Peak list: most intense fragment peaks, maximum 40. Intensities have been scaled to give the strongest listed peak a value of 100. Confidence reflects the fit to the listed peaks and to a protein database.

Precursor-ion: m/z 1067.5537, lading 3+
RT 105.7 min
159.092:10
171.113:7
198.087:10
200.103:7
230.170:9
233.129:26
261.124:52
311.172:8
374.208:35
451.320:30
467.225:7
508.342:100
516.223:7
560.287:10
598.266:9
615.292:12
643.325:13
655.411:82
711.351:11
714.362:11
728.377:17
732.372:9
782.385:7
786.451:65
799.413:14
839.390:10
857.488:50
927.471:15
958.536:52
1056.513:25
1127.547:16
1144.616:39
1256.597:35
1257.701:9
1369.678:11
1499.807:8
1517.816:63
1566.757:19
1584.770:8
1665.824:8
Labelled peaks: y1 (451.320) | y2 (508.342) | y3 (655.411) | y4 (786.451) | y5 (857.488) | y6 (958.536) | y7 (1144.616) | y8 (1257.701) | y10 (1517.816) | b2 (171.113) | b6 (615.292) | b7 (728.377) | b8 (799.413) | b9 (927.471) | b10 (1056.513) | b11 (1127.547) | b12 (1256.597) | b13 (1369.678) | b15 (1584.770) | y10-18 (1499.807) | b5-17 (467.225) | b6-17 (598.266) | b7-17 (711.351) | b8-17 (782.385) | b15-18 (1566.757) | b16-18 (1665.824) | int AQ (200.103) | int PY-28 (233.129) | int PY (261.124) | int PYL (374.208) | int PYLW (560.287) | int PYLWTA (732.372) | immonium W (159.092)
Putative peptide: VAAQNMLAQEAEINTVPYLWTAMFGK[TMTpro] (confidence 99%)
PTMs: a TMTpro tag on K26; Molecular formula: C139[13C]7H227N33[15N]2O41S2; Protein match: Apoptosis-inducing factor 3 (Aifm3, D3ZF03); Protein positions: 494-519; Precursor neutral mass: 3199.639 Da; Residues the ladder does not order: V1-A2, A3-M6, N14-T15, P17-Y18

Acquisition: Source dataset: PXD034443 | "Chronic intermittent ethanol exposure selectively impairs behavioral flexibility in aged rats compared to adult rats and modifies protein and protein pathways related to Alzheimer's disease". Species sampled: Rattus norvegicus. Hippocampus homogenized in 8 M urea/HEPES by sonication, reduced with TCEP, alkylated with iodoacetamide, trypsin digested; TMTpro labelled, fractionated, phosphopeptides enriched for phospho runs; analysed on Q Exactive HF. The sample: material: hippocampus; time: young adult (8 weeks old at start); tmt mix: ethanol gavage and water gavage rats; fraction: 13. The proteins had been digested by trypsin. The instrument was Q Exactive HF.